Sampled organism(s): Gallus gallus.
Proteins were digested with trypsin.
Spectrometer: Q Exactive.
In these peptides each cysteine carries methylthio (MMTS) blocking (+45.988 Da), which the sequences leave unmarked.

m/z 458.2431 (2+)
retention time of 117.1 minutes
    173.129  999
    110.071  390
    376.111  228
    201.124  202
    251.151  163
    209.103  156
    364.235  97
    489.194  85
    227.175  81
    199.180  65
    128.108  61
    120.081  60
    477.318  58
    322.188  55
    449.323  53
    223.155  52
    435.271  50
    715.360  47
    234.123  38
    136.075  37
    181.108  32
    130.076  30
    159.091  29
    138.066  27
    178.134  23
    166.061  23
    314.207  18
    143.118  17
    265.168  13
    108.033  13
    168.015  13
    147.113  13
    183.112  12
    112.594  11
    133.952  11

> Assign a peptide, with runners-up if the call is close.
SIILLHAC
Est. probability: 0.95

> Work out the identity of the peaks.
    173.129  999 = a(2)
    110.071  390 = imm. H
    376.111  228 = y(3)
    201.124  202 = b(2)
    251.151  163 = int LH
    209.103  156 = int HA
    364.235  97 = int LLH
    489.194  85 = y(4)
    227.175  81 = int II
    199.180  65 = int II-CO
    128.108  61 = ?
    120.081  60 = ?
    477.318  58 = int ILLH
    322.188  55 = int LHA
    449.323  53 = ?
    223.155  52 = int LH-CO
    435.271  50 = int LLHA
    715.360  47 = y(6)
    234.123  38 = ?
    136.075  37 = ?
    181.108  32 = int HA-CO
    130.076  30 = ?
    159.091  29 = ?
    138.066  27 = ?
    178.134  23 = ?
    166.061  23 = ?
    314.207  18 = b(3)
    143.118  17 = ?
    265.168  13 = ?
    108.033  13 = ?
    168.015  13 = y(1)
    147.113  13 = ?
    183.112  12 = b(2)-H2O
    112.594  11 = ?
    133.952  11 = ?